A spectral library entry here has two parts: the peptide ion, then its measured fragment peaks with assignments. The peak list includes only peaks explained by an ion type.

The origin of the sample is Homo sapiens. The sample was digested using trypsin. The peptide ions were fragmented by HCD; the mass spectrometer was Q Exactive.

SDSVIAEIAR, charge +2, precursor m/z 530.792
-----
m/z 158.093 | int 117 | ion y1-NH3
m/z 175.073 | int 84 | ion a2
m/z 175.121 | int 576 | ion y1
m/z 203.068 | int 299 | ion b2
m/z 246.159 | int 54 | ion y2
m/z 272.089 | int 495 | ion b3-H2O
m/z 290.101 | int 259 | ion b3
m/z 314.174 | int 70 | ion internal IAE
m/z 359.242 | int 144 | ion y3
m/z 371.159 | int 163 | ion b4-H2O
m/z 470.276 | int 92 | ion y4-H2O
m/z 488.289 | int 225 | ion y4
m/z 559.324 | int 712 | ion y5
m/z 672.410 | int 999 | ion y6
m/z 771.484 | int 177 | ion y7
m/z 858.518 | int 204 | ion y8
-----
Confidence: 99%

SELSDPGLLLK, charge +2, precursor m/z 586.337
-----
m/z 129.103 | int 576 | ion y1-H2O
m/z 130.087 | int 147 | ion y1-NH3
m/z 147.114 | int 174 | ion y1
m/z 189.089 | int 532 | ion a2
m/z 199.073 | int 39 | ion b2-H2O
m/z 217.084 | int 699 | ion b2
m/z 242.189 | int 45 | ion y2-H2O
m/z 260.199 | int 90 | ion y2
m/z 268.167 | int 189 | ion internal PGL
m/z 320.724 | int 21 | ion y6++
m/z 330.168 | int 70 | ion b3
m/z 373.284 | int 112 | ion y3
m/z 381.254 | int 159 | ion internal PGLL
m/z 494.338 | int 137 | ion internal PGLLL
m/z 543.390 | int 24 | ion y5
m/z 640.444 | int 999 | ion y6
m/z 755.471 | int 65 | ion y7
m/z 842.509 | int 197 | ion y8
m/z 955.595 | int 132 | ion y9
-----
Confidence: 99%

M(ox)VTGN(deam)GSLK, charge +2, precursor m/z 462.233
-----
m/z 129.103 | int 906 | ion y1-H2O
m/z 130.088 | int 389 | ion y1-NH3
m/z 147.114 | int 710 | ion y1
m/z 183.114 | int 185 | ion b2-CH4SO
m/z 219.118 | int 999 | ion a2
m/z 247.113 | int 231 | ion b2
m/z 260.198 | int 101 | ion y2
m/z 348.161 | int 67 | ion b3
m/z 404.256 | int 373 | ion y4
m/z 430.232 | int 98 | ion parent-CH4SO++
m/z 519.282 | int 308 | ion y5
m/z 576.301 | int 475 | ion y6
m/z 659.347 | int 91 | ion y7-H2O
m/z 677.352 | int 863 | ion y7
m/z 776.418 | int 68 | ion y8
-----
Confidence: 99%

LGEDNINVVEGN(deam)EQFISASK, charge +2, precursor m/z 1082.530
-----
m/z 129.103 | int 106 | ion y1-H2O
m/z 130.087 | int 70 | ion y1-NH3
m/z 147.114 | int 82 | ion y1
m/z 159.078 | int 79 | ion internal SA
m/z 187.073 | int 68 | ion internal GE
m/z 216.137 | int 57 | ion y2-H2O
m/z 228.137 | int 134 | ion internal NI
m/z 230.079 | int 240 | ion internal DN
m/z 234.146 | int 332 | ion y2
m/z 245.078 | int 74 | ion internal ED
m/z 300.156 | int 71 | ion b3
m/z 302.101 | int 62 | ion internal GED
m/z 305.183 | int 141 | ion y3
m/z 343.162 | int 84 | ion internal DNI
m/z 373.135 | int 91 | ion internal N(deam)EQ
m/z 392.216 | int 999 | ion y4
m/z 415.184 | int 270 | ion b4
m/z 501.236 | int 76 | ion a5
m/z 505.304 | int 415 | ion y5
m/z 511.215 | int 74 | ion b5-H2O
m/z 512.202 | int 723 | ion b5-NH3
m/z 529.226 | int 440 | ion b5
m/z 614.317 | int 344 | ion a6
m/z 625.287 | int 316 | ion b6-NH3
m/z 642.315 | int 301 | ion b6
m/z 652.370 | int 353 | ion y6
m/z 739.331 | int 134 | ion b7-NH3
m/z 756.354 | int 80 | ion b7
m/z 780.430 | int 237 | ion y7
m/z 838.393 | int 273 | ion b8-NH3
m/z 855.428 | int 295 | ion b8
m/z 909.474 | int 439 | ion y8
m/z 1024.506 | int 273 | ion y9
m/z 1192.565 | int 94 | ion y11-H2O
m/z 1210.568 | int 677 | ion y11
m/z 1309.636 | int 958 | ion y12
m/z 1408.688 | int 133 | ion y13
m/z 1505.716 | int 89 | ion y14-NH3
m/z 1522.753 | int 431 | ion y14
-----
Confidence: 99%

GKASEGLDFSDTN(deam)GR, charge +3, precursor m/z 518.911
-----
m/z 120.082 | int 980 | ion F immonium
m/z 158.093 | int 79 | ion y1-NH3
m/z 169.099 | int 72 | ion b2-NH3
m/z 175.120 | int 999 | ion y1
m/z 186.125 | int 179 | ion b2
m/z 232.142 | int 817 | ion y2
m/z 347.170 | int 224 | ion y3
m/z 448.220 | int 545 | ion y4
m/z 530.265 | int 74 | ion b6
m/z 563.243 | int 355 | ion y5
m/z 632.270 | int 76 | ion y6-H2O
m/z 643.339 | int 83 | ion b7
m/z 650.276 | int 427 | ion y6
m/z 758.374 | int 305 | ion b8
-----
Confidence: 99%